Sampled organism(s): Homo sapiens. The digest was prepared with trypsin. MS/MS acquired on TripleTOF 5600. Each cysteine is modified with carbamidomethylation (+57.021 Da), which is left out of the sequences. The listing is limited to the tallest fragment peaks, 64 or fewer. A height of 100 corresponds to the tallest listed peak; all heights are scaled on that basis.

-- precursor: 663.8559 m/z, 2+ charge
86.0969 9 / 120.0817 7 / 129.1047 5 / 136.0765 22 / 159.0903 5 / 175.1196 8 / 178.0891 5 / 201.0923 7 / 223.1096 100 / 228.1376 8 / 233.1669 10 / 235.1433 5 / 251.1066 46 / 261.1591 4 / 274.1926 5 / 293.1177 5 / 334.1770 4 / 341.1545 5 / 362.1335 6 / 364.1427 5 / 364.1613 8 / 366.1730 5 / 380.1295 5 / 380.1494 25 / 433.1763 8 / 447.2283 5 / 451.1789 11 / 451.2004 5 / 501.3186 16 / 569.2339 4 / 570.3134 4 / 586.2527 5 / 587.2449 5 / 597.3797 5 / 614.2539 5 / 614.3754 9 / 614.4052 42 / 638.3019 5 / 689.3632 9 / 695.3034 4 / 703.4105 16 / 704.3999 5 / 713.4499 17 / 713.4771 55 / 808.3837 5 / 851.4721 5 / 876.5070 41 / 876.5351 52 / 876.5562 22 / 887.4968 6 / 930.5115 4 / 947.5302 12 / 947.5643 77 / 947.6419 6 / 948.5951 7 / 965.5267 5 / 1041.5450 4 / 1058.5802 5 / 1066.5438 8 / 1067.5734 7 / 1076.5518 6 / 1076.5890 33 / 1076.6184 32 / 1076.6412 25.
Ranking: {"SYEAYVLNIVR": 0.99}
Chemical formula: C61H95N15O18 | Calculated mass: 1325.6980 Da | Explained intensity: 61% | Cleavages seen: 8 of 10 | Protein's organism: Homo sapiens
Ions assigned: [(86.0969, "immonium L/I"), (136.0765, "immonium Y"), (175.1196, "y1"), (223.1096, "a2"), (228.1376, "LN internal"), (251.1066, "b2"), (274.1926, "y2"), (293.1177, "YE internal"), (334.1770, "AYV internal"), (362.1335, "b3-H2O"), (380.1494, "b3"), (433.1763, "b4-H2O"), (451.1789, "b4"), (501.3186, "y4"), (586.2527, "a5"), (597.3797, "y5-NH3"), (614.2539, "b5"), (614.4052, "y5"), (695.3034, "b6-H2O"), (713.4771, "y6"), (808.3837, "b7-H2O"), (876.5351, "y7"), (947.5643, "y8"), (1076.6184, "y9")]